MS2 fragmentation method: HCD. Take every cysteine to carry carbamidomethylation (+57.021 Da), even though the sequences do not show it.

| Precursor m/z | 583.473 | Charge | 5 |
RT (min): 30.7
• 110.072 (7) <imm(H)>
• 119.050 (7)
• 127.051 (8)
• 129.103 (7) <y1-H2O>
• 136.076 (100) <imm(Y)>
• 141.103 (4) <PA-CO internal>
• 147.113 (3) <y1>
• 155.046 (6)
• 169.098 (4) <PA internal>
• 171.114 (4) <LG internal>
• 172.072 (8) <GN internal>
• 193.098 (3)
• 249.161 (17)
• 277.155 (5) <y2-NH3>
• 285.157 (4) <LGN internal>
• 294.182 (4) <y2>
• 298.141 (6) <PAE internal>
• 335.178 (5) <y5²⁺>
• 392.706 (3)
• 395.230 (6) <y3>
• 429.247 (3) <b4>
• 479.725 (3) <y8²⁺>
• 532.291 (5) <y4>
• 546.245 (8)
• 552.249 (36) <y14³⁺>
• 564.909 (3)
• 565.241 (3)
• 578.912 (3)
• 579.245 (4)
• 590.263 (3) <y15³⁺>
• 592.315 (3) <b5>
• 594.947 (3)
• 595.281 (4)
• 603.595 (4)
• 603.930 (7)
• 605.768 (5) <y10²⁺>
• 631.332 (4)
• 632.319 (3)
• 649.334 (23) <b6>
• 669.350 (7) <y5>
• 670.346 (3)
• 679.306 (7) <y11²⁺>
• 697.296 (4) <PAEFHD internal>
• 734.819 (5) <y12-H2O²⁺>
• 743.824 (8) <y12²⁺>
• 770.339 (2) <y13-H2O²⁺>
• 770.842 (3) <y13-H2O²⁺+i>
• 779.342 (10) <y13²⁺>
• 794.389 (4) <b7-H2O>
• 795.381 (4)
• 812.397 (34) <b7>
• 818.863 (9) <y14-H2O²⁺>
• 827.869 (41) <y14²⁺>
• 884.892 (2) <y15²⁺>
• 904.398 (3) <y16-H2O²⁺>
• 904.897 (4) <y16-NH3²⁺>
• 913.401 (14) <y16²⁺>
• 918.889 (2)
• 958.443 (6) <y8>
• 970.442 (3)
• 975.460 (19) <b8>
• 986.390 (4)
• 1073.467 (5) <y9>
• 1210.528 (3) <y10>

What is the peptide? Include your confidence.
KQATYGYYLGNPAEFHDSSDHHTFK [firm]

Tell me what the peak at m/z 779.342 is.
The peak at m/z 779.342 is y13²⁺: the last 13 residues (AEFHDSSDHHTFK), charge 2+.

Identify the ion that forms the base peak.
Identity of m/z 136.076: imm(Y) - the immonium ion of tyrosine.

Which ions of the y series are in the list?
y1, y2, y3, y4, y5, y8, y9, y10, y11, y12, y13, y14, y15 and y16.